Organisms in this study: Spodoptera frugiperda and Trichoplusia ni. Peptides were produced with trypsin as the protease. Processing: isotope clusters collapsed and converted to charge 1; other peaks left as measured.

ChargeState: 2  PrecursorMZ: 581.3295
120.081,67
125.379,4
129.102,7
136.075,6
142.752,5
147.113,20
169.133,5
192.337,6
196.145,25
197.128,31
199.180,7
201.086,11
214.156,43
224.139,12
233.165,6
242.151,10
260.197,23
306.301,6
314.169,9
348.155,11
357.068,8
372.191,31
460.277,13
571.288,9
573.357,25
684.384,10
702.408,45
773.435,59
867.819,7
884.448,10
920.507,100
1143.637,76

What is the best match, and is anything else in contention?
QLFAEIAELK (99%)

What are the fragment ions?
| m/z | ion |
|---|---|
| 147.113 | y1 |
| 260.197 | y2 |
| 460.277 | y4 |
| 573.357 | y5 |
| 702.408 | y6 |
| 773.435 | y7 |
| 920.507 | y8 |
| 242.151 | b2 |
| 129.102 | y1-H2O |
| 224.139 | b2-H2O |
| 372.191 | b3-NH3 |
| 571.288 | b5-H2O |
| 684.384 | b6-H2O |
| 884.448 | b8-H2O |
| 214.156 | a2 |
| 201.086 | int AE |
| 314.169 | int AEI |
| 348.155 | int FAE |
| 120.081 | F immonium |

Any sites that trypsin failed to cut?
No, none.

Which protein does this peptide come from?
THO complex subunit 5 homolog (LOC113499002, A0A7E5W3A9, Trichoplusia ni), residues 62 to 71.

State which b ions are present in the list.
b2.